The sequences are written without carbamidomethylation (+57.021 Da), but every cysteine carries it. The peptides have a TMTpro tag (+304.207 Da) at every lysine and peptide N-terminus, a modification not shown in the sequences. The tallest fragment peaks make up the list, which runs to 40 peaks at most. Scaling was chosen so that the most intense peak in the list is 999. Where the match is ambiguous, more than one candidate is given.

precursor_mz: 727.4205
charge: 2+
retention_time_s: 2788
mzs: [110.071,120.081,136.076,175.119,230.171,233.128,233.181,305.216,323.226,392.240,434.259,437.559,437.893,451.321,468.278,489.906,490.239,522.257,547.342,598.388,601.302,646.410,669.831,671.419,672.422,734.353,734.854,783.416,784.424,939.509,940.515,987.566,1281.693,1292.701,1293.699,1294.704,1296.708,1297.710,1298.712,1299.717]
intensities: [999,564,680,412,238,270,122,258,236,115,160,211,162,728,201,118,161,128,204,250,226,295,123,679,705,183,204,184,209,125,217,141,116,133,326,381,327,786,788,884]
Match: YVTDVGVLQR 0.90
Formula: C59[13C]7H109N15[15N]2O19
Precursor mass error: +0.2 ppm
Share of listed intensity explained: 19%
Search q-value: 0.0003
Source protein: Cell division control protein 45 homolog (CDC45, O75419)
Residues: 238-247
Species: Homo sapiens
Order taken from the database: V2-D4, V5-G6, V7-Q9
Assigned peaks: 136.08 Y immonium; 175.12 y1; 305.22 intact tag; 468.28 b1; 671.42 y6; 783.42 b4; 939.51 b6

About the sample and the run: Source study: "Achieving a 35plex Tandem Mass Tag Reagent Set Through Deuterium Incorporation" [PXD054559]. Organism: Homo sapiens. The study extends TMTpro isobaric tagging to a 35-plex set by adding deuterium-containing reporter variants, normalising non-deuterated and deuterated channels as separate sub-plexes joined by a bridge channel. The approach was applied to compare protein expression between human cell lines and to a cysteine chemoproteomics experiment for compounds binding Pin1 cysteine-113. The sample: material: cells. Peptides were generated by digestion with trypsin. Ion dissociation was performed by HCD.